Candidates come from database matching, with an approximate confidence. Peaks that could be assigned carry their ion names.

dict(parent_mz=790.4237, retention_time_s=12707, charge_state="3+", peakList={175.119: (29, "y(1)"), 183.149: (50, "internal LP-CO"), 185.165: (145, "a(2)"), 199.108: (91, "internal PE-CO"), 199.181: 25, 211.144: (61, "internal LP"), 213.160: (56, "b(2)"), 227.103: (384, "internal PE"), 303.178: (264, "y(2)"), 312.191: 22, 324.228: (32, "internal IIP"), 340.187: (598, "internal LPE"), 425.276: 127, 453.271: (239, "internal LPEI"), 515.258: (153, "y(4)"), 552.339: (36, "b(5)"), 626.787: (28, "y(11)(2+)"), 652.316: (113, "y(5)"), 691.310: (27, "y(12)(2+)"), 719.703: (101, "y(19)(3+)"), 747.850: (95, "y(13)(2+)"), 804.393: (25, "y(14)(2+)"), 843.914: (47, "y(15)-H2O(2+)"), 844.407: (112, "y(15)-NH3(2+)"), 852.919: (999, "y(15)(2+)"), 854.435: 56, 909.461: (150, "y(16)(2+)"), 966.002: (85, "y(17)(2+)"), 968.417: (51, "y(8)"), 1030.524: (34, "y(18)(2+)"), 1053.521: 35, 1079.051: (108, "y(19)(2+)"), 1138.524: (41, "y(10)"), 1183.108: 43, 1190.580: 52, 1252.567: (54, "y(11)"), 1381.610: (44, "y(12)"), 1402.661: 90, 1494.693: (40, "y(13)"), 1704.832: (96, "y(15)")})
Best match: VLPEIIPILENGLNSDHPDQR [confident, 99%]
Mods: none
Share of listed intensity explained: 91%
Bond coverage: 15 of 20
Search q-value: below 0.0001
Source protein: Lethal (3) 80Fj, isoform A (l(3)80Fj, Q7PLL6)
Protein's organism: Drosophila melanogaster
Neutral mass: 2368.249 Da
Order not shown by the fragments: V1-L2, G12-L13, N14-D16, P18-D19

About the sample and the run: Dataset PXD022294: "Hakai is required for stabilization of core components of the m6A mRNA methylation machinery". In terms of species, the sample is from Drosophila melanogaster. The sample: strain: S2R+; material: cells; genotype: control knockdown (lacZ dsRNA). The enzyme used for digestion was trypsin. Peptides were fragmented with HCD and the spectra were recorded on Q Exactive Plus.